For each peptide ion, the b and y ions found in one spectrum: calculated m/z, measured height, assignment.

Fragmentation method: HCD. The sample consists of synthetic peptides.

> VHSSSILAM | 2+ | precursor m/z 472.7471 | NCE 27
150.058 [100] (y1)
221.095 [75] (y2)
237.135 [9] (b2)
306.161 [2] (b6(2+))
324.167 [3] (b3)
334.180 [3] (y3)
362.703 [11] (b7(2+))
398.222 [3] (b8(2+))
411.199 [2] (b4)
498.231 [13] (b5)
611.315 [90] (b6)
724.399 [85] (b7)
795.436 [40] (b8)

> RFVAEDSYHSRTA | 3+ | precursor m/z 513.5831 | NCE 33
191.103 [3] (y2)
286.151 [78] (y5(2+))
302.166 [2] (b5(2+))
304.177 [3] (b2)
347.204 [8] (y3)
359.680 [2] (b6(2+))
367.683 [17] (y6(2+))
403.196 [3] (b7(2+))
403.245 [14] (b3)
411.199 [38] (y7(2+))
434.236 [88] (y4)
468.712 [14] (y8(2+))
474.282 [29] (b4)
533.233 [1] (y9(2+))
553.257 [8] (b9(2+))
568.752 [3] (y10(2+))
571.295 [100] (y5)
596.773 [2] (b10(2+))
603.325 [29] (b5)
618.286 [3] (y11(2+))
674.823 [2] (b11(2+))
691.820 [2] (y12(2+))
718.352 [72] (b6)
734.358 [16] (y6)
805.384 [43] (b7)
821.390 [11] (y7)
936.417 [5] (y8)
968.447 [29] (b8)
1065.460 [2] (y9)
1136.497 [3] (y10)

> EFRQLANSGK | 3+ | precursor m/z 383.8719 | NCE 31
147.113 [28] (y1)
204.134 [63] (y2)
291.166 [85] (y3)
405.209 [100] (y4)
433.219 [17] (b3)
437.249 [15] (y8(2+))
476.246 [85] (y5)
510.783 [11] (y9(2+))
561.278 [20] (b4)
589.330 [13] (y6)
674.362 [9] (b5)
745.399 [2] (b6)